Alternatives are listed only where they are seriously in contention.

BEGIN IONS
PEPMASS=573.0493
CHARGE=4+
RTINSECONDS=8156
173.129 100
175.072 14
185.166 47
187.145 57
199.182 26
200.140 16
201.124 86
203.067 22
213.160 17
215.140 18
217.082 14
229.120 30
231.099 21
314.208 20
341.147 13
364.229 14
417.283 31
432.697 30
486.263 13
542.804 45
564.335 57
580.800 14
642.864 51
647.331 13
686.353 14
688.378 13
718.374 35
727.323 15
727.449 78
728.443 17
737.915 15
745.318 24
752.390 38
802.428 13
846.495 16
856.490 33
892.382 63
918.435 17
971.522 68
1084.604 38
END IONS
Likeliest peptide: SDDNAKNFISLLDEPNVAAKK 0.90
Molecular formula: C99H161N27O35
Theoretical neutral mass: 2288.1648 Da
Matched intensity: 42%
Neutral mass: 2288.168 Da
Order not fixed by the main ion series: S1-D2, D3-N7, S10-L11, P15-V17, A18-K21
Ion assignments: {"y7": 727.449, "y9": 971.522, "b8": 892.382, "y12^2+": 642.864, "y10^2+": 542.804, "y10": 1084.604, "y8": 856.490, "y4": 417.283, "b7": 745.318, "b2": 203.067, "internal ISL": 314.208, "y7^2+": 364.229, "a2": 175.072, "internal EPN": 341.147, "y9^2+": 486.263}

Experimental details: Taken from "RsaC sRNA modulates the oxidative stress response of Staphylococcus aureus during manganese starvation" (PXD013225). Species sampled: Staphylococcus aureus. The sample: material: cytoplasmic proteins; method: label-free nanoLC-MS/MS. The digestion used trypsin.